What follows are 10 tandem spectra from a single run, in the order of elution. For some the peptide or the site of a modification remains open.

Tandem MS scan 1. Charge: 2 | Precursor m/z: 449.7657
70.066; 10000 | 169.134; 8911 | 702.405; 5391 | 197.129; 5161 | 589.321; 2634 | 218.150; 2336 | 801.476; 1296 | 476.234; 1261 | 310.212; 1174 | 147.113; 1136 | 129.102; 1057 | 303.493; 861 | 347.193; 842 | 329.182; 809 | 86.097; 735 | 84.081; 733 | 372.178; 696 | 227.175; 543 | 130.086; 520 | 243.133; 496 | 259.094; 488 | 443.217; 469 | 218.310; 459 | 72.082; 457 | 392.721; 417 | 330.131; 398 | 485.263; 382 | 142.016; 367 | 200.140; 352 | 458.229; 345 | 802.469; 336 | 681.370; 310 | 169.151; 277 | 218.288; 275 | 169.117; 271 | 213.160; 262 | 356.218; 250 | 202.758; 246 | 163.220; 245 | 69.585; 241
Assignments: 147.11 is y1+, 218.15 is y2+, 347.19 is y3+, 476.23 is y4+, 589.32 is y5+, 702.41 is y6+, 801.48 is y7+, 197.13 is b2+, 310.21 is b3+, 129.10 is y1-H2O+, 130.09 is y1-NH3+, 200.14 is y2-H2O+, 329.18 is y3-H2O+, 458.23 is y4-H2O+, 169.13 is a2+, 213.16 is VI internal, 227.18 is IL internal, 243.13 is LE internal, 259.09 is EE internal, 330.13 is EEA internal, 356.22 is ILE internal, 372.18 is LEE internal, 443.22 is LEEA internal, 485.26 is ILEE internal, 70.07 is imm. P, 72.08 is imm. V, 84.08 is imm. K-NH3, 86.10 is imm. L/I
Putative IDs:
- PVILEEAK 0.99
Peptide ends: one end was not made by the enzyme

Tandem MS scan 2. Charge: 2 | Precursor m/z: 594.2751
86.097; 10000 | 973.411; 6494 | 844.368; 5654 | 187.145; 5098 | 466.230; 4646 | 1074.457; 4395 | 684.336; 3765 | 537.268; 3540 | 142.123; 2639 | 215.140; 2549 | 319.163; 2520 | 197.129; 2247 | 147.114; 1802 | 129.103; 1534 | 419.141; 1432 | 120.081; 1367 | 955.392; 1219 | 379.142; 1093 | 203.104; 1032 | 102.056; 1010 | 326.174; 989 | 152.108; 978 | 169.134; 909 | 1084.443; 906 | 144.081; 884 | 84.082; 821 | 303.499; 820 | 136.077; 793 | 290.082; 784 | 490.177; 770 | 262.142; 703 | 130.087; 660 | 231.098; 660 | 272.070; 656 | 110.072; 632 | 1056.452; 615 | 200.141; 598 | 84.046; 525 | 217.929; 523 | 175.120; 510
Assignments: 147.11 is y1+, 537.27 is y4+, 973.41 is y7+, 1074.46 is y8+, 215.14 is b2+, 129.10 is y1-H2O+, 130.09 is y1-NH3+, 955.39 is y7-H2O+, 1056.45 is y8-H2O+, 197.13 is b2-H2O+, 187.15 is a2+, 84.08 is imm. K-NH3, 86.10 is imm. L/I
Putative IDs:
- LTM[+15.9949]KC[+58.0055]SW[+15.9949]TK 0.40

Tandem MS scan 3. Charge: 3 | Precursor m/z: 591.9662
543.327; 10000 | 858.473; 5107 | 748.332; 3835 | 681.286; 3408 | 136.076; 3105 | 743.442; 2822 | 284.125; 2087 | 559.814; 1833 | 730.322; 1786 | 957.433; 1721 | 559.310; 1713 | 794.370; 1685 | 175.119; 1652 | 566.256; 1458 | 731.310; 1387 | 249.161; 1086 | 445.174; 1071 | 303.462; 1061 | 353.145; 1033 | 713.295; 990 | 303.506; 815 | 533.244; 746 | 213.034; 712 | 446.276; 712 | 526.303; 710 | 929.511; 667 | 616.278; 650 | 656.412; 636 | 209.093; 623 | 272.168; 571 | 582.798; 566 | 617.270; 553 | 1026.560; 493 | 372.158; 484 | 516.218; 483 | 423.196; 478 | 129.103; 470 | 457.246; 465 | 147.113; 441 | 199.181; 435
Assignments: 175.12 is y1+, 446.28 is y4+, 543.33 is y5+, 272.17 is y5++, 656.41 is y6+, 743.44 is y7+, 858.47 is y8+, 929.51 is y9+, 1026.56 is y10+, 457.25 is y14+++, 533.24 is b5+, 748.33 is b7+, 526.30 is y5-NH3+, 445.17 is b4-NH3+, 516.22 is b5-NH3+, 616.28 is b6-H2O+, 617.27 is b6-NH3+, 730.32 is b7-H2O+, 731.31 is b7-NH3+, 284.13 is PAD internal
Putative IDs:
- QM[Dioxidation]LGATNPADSLPGTIR 0.85

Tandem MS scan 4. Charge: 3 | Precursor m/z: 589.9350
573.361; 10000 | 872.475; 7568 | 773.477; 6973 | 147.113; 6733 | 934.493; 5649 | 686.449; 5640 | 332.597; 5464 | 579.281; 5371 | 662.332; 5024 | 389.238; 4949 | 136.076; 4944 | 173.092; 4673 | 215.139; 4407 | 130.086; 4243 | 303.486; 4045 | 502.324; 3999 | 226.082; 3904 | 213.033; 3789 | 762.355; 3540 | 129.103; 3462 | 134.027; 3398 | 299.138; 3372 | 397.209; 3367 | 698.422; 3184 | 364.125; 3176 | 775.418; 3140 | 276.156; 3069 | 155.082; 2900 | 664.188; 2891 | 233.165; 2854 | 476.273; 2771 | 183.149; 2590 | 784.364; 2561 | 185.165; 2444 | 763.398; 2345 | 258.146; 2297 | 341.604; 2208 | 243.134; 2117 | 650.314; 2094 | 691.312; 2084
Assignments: 147.11 is y1+, 476.27 is y4+, 662.33 is y6+, 775.42 is y7+, 872.48 is y8+, 784.36 is y15++, 129.10 is y1-H2O+, 130.09 is y1-NH3+, 664.19 is b7-H2O+, 173.09 is a2+, 397.21 is PLAD internal
Putative IDs:
- EAAAGEDITPLADESIK and a calcium ion in place of two protons (+37.947 Da), position not fixed by the fragments 0.40

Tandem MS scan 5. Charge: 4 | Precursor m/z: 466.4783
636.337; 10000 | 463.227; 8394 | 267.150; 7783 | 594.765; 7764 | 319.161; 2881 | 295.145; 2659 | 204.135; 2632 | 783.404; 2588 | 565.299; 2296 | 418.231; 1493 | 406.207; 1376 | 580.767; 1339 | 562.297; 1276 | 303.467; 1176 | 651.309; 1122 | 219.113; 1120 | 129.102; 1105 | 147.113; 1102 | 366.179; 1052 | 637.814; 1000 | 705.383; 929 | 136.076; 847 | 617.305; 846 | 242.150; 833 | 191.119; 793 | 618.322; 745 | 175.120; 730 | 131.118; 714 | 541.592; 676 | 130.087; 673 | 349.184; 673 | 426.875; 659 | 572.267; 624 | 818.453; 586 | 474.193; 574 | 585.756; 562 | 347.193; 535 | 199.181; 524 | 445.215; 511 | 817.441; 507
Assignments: 175.12 is y1+, 349.18 is y3+, 406.21 is y4+, 463.23 is y5+, 562.30 is y6+, 242.15 is b2+, 594.77 is b10++, 651.31 is b11++, 445.22 is y5-H2O+, 585.76 is b10-H2O++, 366.18 is DIH internal
Putative IDs:
- LQLDDIHSVEIVGGSSR with a calcium ion in place of two protons (+37.947 Da); the site is not settled 0.40

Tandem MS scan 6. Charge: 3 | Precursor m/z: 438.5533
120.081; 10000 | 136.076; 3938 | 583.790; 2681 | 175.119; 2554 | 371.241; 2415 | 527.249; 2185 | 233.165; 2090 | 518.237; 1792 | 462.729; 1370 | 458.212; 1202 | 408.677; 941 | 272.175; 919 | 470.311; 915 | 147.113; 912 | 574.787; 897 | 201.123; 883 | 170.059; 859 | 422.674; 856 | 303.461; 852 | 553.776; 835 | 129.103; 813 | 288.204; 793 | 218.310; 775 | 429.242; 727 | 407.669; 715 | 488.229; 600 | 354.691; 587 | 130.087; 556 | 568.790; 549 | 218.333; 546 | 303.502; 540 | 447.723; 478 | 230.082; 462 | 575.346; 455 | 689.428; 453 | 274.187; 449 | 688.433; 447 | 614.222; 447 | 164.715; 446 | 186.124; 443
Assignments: 175.12 is y1+, 274.19 is y2+, 371.24 is y3+, 186.12 is y3++, 470.31 is y4+, 462.73 is y8++, 527.25 is y9++, 583.79 is y10++, 574.79 is y10-H2O++, 233.17 is a2+, 201.12 is LS internal, 120.08 is imm. F
Putative IDs:
- FLESELSVPVR with a calcium ion in place of two protons (+37.947 Da) (unlocalised) 0.90

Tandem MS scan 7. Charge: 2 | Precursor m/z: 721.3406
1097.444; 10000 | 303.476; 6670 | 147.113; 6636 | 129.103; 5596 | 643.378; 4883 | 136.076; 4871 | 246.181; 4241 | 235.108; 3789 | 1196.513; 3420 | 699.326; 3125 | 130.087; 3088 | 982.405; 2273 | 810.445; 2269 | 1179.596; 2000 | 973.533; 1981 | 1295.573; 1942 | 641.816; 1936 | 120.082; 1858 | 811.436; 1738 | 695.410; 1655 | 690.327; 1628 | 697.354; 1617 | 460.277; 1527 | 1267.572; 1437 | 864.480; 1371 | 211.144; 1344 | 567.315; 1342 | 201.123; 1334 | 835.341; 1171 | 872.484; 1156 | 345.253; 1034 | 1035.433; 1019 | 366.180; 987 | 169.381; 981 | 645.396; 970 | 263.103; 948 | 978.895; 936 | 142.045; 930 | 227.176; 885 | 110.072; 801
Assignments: -
Putative IDs: no peptide assigned

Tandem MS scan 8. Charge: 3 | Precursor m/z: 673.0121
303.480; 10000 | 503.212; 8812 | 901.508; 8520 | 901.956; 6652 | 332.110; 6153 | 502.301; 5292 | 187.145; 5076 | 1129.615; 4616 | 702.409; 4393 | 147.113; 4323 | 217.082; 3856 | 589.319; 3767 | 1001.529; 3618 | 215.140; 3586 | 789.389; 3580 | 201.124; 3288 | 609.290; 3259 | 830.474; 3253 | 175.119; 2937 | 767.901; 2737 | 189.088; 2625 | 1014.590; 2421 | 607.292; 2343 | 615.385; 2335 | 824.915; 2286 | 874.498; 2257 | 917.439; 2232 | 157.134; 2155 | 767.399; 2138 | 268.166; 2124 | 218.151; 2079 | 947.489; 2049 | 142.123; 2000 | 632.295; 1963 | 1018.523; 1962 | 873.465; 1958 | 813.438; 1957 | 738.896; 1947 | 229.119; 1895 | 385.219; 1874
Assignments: -
Putative IDs: unknown

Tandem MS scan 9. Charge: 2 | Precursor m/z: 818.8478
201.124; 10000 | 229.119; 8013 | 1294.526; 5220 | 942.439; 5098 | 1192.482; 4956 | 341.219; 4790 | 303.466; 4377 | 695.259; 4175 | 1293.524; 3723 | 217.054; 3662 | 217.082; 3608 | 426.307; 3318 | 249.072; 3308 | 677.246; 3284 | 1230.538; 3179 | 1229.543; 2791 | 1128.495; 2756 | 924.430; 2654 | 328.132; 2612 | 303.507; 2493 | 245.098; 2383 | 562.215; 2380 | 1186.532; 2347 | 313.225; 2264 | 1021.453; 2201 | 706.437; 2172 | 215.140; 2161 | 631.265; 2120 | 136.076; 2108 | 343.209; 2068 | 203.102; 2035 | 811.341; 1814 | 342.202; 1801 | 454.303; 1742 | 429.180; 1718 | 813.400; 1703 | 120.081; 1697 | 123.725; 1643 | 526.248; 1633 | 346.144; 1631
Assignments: 249.07 is y2+, 695.26 is y6+, 341.22 is b4+, 454.30 is b5+, 813.40 is b8+, 942.44 is b9+, 1186.53 is b11+, 677.25 is y6-H2O+, 924.43 is b9-H2O+, 313.23 is a4+, 426.31 is a5+, 328.13 is PM[Oxidation]T-H2O internal, 346.14 is PM[Oxidation]T internal, 562.22 is PM[Oxidation]TTD internal
Putative IDs:
- LGLGIDEDEPM[Oxidation]TTDD 0.90
Peptide ends: one end was not made by the enzyme

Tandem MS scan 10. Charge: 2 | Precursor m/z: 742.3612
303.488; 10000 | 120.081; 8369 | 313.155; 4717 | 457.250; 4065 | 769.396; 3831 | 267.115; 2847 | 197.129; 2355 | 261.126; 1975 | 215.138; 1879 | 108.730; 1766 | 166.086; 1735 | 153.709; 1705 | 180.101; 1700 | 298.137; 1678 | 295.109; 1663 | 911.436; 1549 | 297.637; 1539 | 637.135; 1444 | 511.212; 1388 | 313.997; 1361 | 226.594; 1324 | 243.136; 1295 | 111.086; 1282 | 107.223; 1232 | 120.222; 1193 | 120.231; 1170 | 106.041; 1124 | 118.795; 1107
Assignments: 166.09 is y1+, 313.16 is y2+, 769.40 is y6+, 243.14 is b2+, 511.21 is b5-H2O+, 215.14 is a2+, 457.25 is PVLM[Oxidation] internal, 120.08 is imm. F
Putative IDs:
- EINGDSVPVLM[Oxidation]FF 0.90
Peptide ends: one end was not made by the enzyme

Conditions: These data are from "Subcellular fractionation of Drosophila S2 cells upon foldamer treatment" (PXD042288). The analysed material came from Drosophila melanogaster. Sample conditions: material: cultured cells; medium: Schneider's Drosophila medium; time: 48 h. Proteins were proteolysed with trypsin. MS2 spectra: HCD, acquired on Q Exactive HF.